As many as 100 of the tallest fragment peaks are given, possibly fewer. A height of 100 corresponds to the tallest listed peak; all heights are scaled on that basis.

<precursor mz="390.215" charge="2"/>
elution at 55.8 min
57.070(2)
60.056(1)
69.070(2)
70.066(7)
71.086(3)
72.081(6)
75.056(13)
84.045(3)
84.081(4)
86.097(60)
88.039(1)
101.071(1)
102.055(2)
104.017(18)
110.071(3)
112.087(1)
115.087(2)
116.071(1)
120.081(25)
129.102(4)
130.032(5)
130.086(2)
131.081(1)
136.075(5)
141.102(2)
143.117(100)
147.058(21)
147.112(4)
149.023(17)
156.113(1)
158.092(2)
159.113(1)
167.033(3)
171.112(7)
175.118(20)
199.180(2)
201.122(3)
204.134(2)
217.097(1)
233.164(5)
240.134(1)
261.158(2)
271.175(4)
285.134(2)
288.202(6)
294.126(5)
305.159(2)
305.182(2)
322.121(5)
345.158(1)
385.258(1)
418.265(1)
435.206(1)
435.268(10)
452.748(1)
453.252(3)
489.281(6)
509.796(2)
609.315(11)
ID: IGACFLR
Certainty: 0.85
Explained intensity: 61%
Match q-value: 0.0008
Species: Homo sapiens
Order not shown by the fragments: I1-G2, A3-C4
Identified fragments:
86.097,imm(L/I)
112.087,imm(R-NH3)
120.081,imm(F)
143.117,a_2
158.092,y_1-NH3
171.112,b_2
175.118,y_1
233.164,internal FL-CO
261.158,internal FL
271.175,y_2-NH3
288.202,y_2
305.159,y_5(2+)
322.121,internal ACF
345.158,b_4
435.206,internal ACFL
435.268,y_3
609.315,y_5

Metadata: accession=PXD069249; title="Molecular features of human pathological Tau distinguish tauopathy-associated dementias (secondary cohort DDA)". The biological material was derived from Homo sapiens. Brain homogenised, sarkosyl-insoluble fraction isolated, FASP digestion with trypsin, C18 desalting; nanoLC (120 min gradient, C18) on Q Exactive, label-free DDA with HCD. Conditions of this sample: material: brain tissue, Brodmann area 39; extract: sarkosyl-insoluble fraction; clinical group: progressive supranuclear palsy. The proteins had been digested by trypsin. Setup: Q Exactive HF, HCD.